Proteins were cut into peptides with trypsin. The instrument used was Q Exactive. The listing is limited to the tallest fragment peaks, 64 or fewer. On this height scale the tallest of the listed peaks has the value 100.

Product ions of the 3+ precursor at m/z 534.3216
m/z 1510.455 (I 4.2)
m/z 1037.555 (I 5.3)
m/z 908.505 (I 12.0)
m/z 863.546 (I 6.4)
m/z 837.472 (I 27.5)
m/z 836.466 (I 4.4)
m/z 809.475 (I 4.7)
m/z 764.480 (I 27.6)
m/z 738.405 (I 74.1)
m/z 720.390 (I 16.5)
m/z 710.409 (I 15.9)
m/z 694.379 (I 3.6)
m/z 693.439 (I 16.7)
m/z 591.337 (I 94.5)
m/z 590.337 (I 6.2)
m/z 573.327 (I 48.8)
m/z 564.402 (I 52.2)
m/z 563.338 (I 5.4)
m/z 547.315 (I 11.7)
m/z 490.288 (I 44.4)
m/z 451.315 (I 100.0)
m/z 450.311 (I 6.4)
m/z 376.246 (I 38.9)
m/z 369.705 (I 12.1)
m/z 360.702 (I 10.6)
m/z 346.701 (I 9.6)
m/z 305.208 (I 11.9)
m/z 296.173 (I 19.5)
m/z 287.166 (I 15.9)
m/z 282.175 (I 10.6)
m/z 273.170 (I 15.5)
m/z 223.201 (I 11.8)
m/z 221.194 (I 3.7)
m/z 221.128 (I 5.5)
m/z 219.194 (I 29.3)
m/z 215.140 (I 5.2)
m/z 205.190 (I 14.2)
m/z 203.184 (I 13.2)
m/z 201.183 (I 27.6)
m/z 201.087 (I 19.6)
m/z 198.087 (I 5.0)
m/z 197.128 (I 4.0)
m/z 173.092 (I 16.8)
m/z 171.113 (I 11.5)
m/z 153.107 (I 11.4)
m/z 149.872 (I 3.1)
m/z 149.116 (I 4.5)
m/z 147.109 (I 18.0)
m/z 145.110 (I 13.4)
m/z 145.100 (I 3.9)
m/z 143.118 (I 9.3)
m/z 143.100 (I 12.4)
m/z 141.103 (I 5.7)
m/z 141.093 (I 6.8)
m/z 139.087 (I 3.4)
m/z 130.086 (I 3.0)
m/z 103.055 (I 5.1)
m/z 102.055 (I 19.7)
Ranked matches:
- [+304.2054]-ANTFVAELK[+304.2054] [high]
Molecular formula: C59[13C]14H121N17[15N]2O20; Bonds covered: 8 of 8; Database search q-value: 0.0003; Neutral mass: 1599.943 Da; Residues the ladder does not order: none
Marked peaks: 451.315 (y1) | 564.402 (y2) | 693.439 (y3) | 764.480 (y4) | 863.546 (y5) | 376.246 (b1) | 490.288 (b2) | 591.337 (b3) | 738.405 (b4) | 837.472 (b5) | 908.505 (b6) | 1037.555 (b7) | 573.327 (b3-H2O) | 720.390 (b4-H2O) | 563.338 (a3) | 710.409 (a4) | 809.475 (a5) | 143.118 (VA-CO internal) | 171.113 (VA internal) | 173.092 (AE-CO internal) | 201.087 (AE internal) | 102.055 (immonium E)